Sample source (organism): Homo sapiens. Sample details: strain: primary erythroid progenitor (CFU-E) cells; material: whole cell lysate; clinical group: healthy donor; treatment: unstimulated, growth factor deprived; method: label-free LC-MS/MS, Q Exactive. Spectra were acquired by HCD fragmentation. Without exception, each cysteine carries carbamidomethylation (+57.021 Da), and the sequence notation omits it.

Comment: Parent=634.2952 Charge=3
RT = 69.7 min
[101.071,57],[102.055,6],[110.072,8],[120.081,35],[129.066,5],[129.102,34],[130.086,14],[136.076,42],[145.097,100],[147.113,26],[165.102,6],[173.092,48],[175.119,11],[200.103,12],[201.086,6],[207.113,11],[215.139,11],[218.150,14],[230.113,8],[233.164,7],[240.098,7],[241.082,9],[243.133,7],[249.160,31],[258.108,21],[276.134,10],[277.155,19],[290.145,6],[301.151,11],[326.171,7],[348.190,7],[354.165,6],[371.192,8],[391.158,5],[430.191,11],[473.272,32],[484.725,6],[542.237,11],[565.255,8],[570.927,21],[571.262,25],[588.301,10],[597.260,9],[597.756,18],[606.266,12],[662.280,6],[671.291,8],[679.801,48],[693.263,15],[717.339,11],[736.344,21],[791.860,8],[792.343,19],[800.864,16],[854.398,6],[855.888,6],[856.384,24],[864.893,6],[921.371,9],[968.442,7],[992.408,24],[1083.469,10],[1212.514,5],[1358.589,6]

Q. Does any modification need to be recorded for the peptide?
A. Nope.

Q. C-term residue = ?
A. Residue: lysine (K).

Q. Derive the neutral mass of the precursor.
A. 1899.864 Da, from (m/z − 1.00728) × 3.

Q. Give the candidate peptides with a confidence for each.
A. TAQEIFQDNHEDGPTAK, probability 99%

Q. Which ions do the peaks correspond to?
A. imm(Q) (101.071), imm(E) (102.055), imm(H) (110.072), imm(F) (120.081), y(1)-H2O (129.102), y(1)-NH3 (130.086), a(2) (145.097), y(1) (147.113), b(2) (173.092), internal AQ (200.103), internal EI-CO (215.139), y(2) (218.150), internal QE-CO (230.113), internal QE-H2O (240.098), internal EI (243.133), internal QE (258.108), internal FQ (276.134), b(3) (301.151), internal QEI (371.192), internal FQD (391.158), b(4) (430.191), y(5) (473.272), y(9)^2+ (484.725), y(10)^2+ (542.237), y(6) (588.301), y(11)-H2O^2+ (597.260), y(11)-NH3^2+ (597.756), y(11)^2+ (606.266), y(12)-NH3^2+ (671.291), y(12)^2+ (679.801), y(7) (717.339), y(13)^2+ (736.344), y(14)-H2O^2+ (791.860), y(14)^2+ (800.864), y(8) (854.398), y(15)-H2O^2+ (855.888), y(15)-NH3^2+ (856.384), y(15)^2+ (864.893), y(9) (968.442), y(10) (1083.469), y(12) (1358.589)

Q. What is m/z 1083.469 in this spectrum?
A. Ion: y(10). m/z: 1083.469. Corresponds to the last 10 residues (DNHEDGPTAK), charge 1+.

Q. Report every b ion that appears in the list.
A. b2, b3 and b4.

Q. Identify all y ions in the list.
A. y1, y2, y5, y6, y7, y8, y9, y10, y11, y12, y13, y14 and y15.

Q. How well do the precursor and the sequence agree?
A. Error in ppm: +2.0 (calculated m/z 634.2939).